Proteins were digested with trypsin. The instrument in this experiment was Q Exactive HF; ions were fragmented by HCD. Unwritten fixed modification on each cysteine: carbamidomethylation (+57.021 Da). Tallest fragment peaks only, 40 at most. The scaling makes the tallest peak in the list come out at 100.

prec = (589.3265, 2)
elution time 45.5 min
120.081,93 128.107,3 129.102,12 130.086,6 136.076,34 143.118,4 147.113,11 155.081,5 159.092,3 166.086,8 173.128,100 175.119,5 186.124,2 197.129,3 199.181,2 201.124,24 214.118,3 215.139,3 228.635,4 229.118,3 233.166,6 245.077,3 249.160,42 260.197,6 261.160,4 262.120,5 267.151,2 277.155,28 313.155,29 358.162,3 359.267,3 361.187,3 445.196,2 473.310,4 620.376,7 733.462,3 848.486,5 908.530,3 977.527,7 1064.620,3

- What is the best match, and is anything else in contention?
  SLEDIFNVLK
Confidence in the match: 0.99
Next best: none found

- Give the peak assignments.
  * 120.081 = F immonium
* 129.102 = y1-H2O
* 130.086 = y1-NH3
* 147.113 = y1
* 173.128 = a2
* 186.124 = internal NV-CO
* 201.124 = b2
* 214.118 = internal NV
* 229.118 = internal DI
* 233.166 = internal IF-CO
* 245.077 = internal ED
* 260.197 = y2
* 261.160 = internal IF
* 262.120 = internal FN
* 358.162 = internal LED
* 359.267 = y3
* 361.187 = internal FNV
* 445.196 = b4
* 473.310 = y4
* 620.376 = y5
* 733.462 = y6
* 848.486 = y7
* 977.527 = y8

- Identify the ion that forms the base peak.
  mz=173.128; ion=a2; description=the first 2 residues (SL), charge 1+, minus CO

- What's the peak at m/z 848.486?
  mz=848.486; ion=y7; description=the last 7 residues (DIFNVLK), charge 1+

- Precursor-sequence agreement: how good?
  The error is -0.5 ppm relative to the theoretical m/z of 589.3268.

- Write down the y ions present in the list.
  y1, y2, y3, y4, y5, y6, y7 and y8.